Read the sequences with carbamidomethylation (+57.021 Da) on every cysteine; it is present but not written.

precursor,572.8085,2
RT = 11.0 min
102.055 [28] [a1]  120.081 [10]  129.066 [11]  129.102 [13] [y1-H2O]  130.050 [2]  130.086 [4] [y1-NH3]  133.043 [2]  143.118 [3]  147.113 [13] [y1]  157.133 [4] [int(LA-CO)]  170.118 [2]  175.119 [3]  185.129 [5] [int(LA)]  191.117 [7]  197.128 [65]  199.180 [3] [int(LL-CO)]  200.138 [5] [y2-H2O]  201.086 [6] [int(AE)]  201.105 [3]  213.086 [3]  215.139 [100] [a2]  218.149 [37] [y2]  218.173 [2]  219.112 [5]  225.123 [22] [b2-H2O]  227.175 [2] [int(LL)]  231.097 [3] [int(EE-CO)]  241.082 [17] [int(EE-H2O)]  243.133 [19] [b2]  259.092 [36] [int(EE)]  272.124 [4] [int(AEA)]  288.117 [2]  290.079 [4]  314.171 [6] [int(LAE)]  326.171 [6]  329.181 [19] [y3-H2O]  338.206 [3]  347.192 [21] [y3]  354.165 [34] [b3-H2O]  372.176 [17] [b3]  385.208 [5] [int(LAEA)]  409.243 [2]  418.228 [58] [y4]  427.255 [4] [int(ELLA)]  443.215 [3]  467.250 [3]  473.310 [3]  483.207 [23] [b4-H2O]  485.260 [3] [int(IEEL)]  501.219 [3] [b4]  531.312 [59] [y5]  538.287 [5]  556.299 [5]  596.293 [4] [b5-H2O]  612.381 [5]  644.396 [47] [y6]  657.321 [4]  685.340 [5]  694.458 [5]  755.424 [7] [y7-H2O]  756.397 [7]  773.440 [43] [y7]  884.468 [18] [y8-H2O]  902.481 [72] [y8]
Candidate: EIEELLAEAK, secure
PTMs: none; Theoretical neutral mass: 1143.6023 Da; Share of listed intensity explained: 81%; Bonds covered: 8 of 9; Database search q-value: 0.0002

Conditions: Enzyme used for proteolysis: trypsin. Analysis was carried out on Orbitrap Fusion Lumos.